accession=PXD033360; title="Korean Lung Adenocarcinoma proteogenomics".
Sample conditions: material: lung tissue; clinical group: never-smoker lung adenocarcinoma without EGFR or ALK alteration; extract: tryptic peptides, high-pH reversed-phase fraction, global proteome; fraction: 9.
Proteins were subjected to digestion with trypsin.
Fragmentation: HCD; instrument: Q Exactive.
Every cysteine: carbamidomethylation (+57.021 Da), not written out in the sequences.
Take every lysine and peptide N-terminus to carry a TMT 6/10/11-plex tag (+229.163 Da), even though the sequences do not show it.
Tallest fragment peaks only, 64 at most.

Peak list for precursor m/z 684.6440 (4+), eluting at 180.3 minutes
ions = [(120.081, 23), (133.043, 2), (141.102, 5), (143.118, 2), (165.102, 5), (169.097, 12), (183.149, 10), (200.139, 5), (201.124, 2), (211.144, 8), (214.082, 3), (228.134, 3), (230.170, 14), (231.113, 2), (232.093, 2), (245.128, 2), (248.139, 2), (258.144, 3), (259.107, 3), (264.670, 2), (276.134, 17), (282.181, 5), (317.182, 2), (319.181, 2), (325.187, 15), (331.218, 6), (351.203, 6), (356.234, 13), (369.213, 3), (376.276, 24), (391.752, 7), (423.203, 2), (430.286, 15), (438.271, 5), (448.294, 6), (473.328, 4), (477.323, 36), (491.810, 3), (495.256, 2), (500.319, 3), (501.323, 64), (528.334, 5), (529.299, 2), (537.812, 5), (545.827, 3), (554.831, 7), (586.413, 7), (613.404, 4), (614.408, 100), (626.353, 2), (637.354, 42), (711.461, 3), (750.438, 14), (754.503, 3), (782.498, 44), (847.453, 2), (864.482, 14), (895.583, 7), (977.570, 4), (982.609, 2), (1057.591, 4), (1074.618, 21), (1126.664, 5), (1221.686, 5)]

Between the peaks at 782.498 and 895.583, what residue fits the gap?
Gap: 113.085 | Match: leucine or isoleucine (L/I) | Residue mass: 113.084

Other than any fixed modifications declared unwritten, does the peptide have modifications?
No, none.

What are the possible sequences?
1) TVAIPALSSGIFQFPLNLCTK (99%)

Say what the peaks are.
b4 614.41, b3 501.32, b6 782.50, y3 637.35, y2 477.32, y1 376.28, F immonium 120.08, y7 1074.62, internal FQ 276.13, internal PLN 325.19, b2 430.29, whole tag 230.17, y4 750.44, y5 864.48, internal PA 169.10, internal IP-CO 183.15, internal IP 211.14, a4 586.41, b7 895.58, b1 331.22, b10 1126.66, internal LN-CO 200.14, y7++ 537.81, internal PLNL 438.27, y8 1221.69, internal PA-CO 141.10, internal AIP 282.18, y6 977.57, a3 473.33, y7-NH3 1057.59, a6 754.50, internal PALS 369.21, internal SSG-H2O 214.08, internal LN 228.13, internal SGI 258.14, b5 711.46, internal FP 245.13, y3++ 319.18, internal FQ-CO 248.14, y5-NH3 847.45, internal FQF 423.20, internal LS 201.12, b8 982.61, y7-NH3++ 529.30, C(cam) immonium 133.04, internal SSG 232.09